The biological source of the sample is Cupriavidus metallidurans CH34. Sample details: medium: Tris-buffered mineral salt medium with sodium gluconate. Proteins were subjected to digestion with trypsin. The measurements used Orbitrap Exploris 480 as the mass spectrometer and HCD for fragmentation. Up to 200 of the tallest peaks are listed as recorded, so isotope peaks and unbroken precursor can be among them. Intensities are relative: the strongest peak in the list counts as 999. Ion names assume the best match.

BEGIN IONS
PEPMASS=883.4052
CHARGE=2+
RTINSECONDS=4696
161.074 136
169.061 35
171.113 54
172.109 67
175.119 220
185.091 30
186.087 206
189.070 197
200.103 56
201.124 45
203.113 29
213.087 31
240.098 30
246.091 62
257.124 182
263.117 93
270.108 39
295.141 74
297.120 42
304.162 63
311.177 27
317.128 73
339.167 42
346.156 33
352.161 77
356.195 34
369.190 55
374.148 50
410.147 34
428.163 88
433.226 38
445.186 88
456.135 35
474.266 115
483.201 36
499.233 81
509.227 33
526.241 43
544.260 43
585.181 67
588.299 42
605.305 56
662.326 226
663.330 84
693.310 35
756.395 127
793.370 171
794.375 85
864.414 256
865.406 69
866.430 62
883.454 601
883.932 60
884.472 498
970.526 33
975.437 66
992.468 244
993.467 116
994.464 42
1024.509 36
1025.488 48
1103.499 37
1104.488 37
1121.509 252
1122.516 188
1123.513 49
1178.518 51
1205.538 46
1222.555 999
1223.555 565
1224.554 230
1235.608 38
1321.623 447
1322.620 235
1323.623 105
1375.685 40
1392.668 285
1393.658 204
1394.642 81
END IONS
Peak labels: y1 175.119, y2 304.162, y4 474.266, y5 605.305, y6 662.326, y7 793.370, y8 864.414, y9 992.468, y10 1121.509, y11 1222.555, y12 1321.623, y13 1392.668, b2 189.070, b3 246.091, b4 374.148, b5 445.186, b6 544.260, b11 1104.488, y9-NH3 975.437, y10-H2O 1103.499, y11-NH3 1205.538, b5-NH3 428.163, b6-H2O 526.241, a2 161.074, a4 346.156, AV internal 171.113, QA-CO internal 172.109, GQ internal 186.087, QA internal 200.103, VT internal 201.124, GQA internal 257.124, MGQ internal 317.128, GQAV internal 356.195, y6 isotope 663.330, y7 isotope 794.375, y9 isotope 993.467, y9 2nd isotope 994.464, y10 isotope 1122.516, y10 2nd isotope 1123.513, y11 isotope 1223.555, y11 2nd isotope 1224.554, y12 isotope 1322.620, y12 2nd isotope 1323.623
Best candidate: GMGQAVTEQAMGMGIER 99%
Modifications: none
Precursor error: +0.1 ppm
Share of listed intensity explained: 69%
Cleavages seen: 14 of 16
From protein: Hydroxyacid dehydrogenase (ybiC, Q1LMV9)
Taxon: Cupriavidus metallidurans
Neutral mass: 1764.796 Da
Residues the ladder does not order: G1-M2, G14-I15